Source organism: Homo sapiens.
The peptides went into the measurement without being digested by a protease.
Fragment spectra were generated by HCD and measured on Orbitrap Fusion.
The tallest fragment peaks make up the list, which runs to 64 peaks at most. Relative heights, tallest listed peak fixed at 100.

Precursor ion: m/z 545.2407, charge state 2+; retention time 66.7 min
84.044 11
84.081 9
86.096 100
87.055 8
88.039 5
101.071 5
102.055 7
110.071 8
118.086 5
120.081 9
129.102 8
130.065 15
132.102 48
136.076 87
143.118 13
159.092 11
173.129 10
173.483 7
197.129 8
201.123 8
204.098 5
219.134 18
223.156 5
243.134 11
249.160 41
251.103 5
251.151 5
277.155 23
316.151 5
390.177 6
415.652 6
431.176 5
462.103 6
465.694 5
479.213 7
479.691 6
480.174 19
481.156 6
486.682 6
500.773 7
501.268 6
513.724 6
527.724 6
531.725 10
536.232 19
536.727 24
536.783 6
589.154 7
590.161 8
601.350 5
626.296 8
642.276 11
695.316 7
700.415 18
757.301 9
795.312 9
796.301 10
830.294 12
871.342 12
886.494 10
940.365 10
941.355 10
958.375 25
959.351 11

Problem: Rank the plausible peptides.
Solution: YLSDYDNSL (near certain)

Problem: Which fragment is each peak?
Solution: Imm-L/I (86.096), Imm-N (87.055), Imm-D (88.039), y1 (132.102), Imm-Y (136.076), y2-H2O (201.123), y2 (219.134), a2 (249.160), b2 (277.155), y3-NH3 (316.151), y4-NH3 (431.176), b4 (479.213), YDNS internal (480.174), SDYD internal (481.156), precursor-H2O^2 (536.232), precursor-NH3^2 (536.727), b5 (642.276), b6 (757.301), y7-H2O (795.312), y7-NH3 (796.301), b7 (871.342), b8-H2O (940.365), b8-NH3 (941.355), b8 (958.375)

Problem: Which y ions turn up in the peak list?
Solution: y1 and y2.

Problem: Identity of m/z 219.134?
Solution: The peak at m/z 219.134 comes from y2, that is, the last 2 residues (SL), charge 1+.